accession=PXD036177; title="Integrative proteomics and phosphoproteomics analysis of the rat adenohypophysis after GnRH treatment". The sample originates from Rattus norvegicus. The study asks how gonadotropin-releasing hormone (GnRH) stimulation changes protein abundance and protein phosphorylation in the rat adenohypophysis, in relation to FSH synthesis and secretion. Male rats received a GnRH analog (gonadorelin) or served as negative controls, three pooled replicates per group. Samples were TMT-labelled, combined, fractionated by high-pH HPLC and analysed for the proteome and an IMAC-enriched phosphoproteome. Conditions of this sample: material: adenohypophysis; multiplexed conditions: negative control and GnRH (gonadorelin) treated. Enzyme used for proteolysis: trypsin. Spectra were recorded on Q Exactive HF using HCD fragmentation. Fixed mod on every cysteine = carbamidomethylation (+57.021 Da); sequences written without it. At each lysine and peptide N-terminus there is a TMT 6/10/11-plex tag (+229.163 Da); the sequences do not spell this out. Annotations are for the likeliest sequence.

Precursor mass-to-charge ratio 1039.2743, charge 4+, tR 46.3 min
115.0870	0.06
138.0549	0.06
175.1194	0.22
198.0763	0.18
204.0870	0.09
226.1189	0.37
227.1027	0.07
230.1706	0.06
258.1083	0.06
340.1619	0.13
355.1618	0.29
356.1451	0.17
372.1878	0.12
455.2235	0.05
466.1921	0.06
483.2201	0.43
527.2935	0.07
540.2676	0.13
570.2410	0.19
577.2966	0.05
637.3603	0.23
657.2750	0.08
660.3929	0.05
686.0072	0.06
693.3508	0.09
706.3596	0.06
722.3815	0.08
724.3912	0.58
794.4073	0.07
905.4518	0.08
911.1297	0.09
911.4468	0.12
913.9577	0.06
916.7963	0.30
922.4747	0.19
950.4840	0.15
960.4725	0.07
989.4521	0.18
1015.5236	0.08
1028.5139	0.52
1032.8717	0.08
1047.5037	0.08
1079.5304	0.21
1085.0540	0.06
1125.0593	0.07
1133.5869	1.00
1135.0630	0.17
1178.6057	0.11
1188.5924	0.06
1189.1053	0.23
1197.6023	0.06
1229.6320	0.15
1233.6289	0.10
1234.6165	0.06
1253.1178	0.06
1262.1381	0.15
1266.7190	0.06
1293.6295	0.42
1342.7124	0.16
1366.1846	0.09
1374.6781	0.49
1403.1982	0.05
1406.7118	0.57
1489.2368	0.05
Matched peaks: 175.12 y1 | 577.30 y5 | 989.45 y9 | 722.38 y11^2 | 794.41 y13^2 | 922.47 y15^2 | 1028.51 y17^2 | 686.01 y17^3 | 1085.05 y18^2 | 1133.59 y19^2 | 1197.60 y20^2 | 1262.14 y21^2 | 1374.68 y23^2 | 916.80 y23^3 | 637.36 b3 | 724.39 b4 | 950.48 b6 | 1079.53 b7 | 1178.61 b8 | 1293.63 b9 | 1406.71 b10 | 913.96 y15-NH3^2 | 1125.06 y19-NH3^2 | 1188.59 y20-H2O^2 | 1189.11 y20-NH3^2 | 1253.12 y21-H2O^2 | 1366.18 y23-NH3^2 | 660.39 b4-CH4SO | 1229.63 b9-CH4SO | 1342.71 b10-CH4SO | 226.12 internal PQ | 227.10 internal PE | 258.11 internal QE | 355.16 internal PQE | 356.15 internal PEE | 483.22 internal PQEQ | 570.24 internal PEEVD | 230.17 intact tag
Leading candidate: M[Oxidation]LFSPEEVDLPQEQPLPDQQGSPKPGEESLSDR (prob. 99%)
Modified residues: oxidation on M1
Chemical formula: C174[13C]8H287N43[15N]2O63S
Theoretical neutral mass: 4153.0567 Da
Matched intensity: 78%
Bonds covered: 18 of 32
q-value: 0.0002
Protein's organism: Rattus norvegicus
Order taken from the database: M1-F3, P5-E6, P11-Q12, P17-D18, G21-S22, P23-K24, P25-E28, S29-D32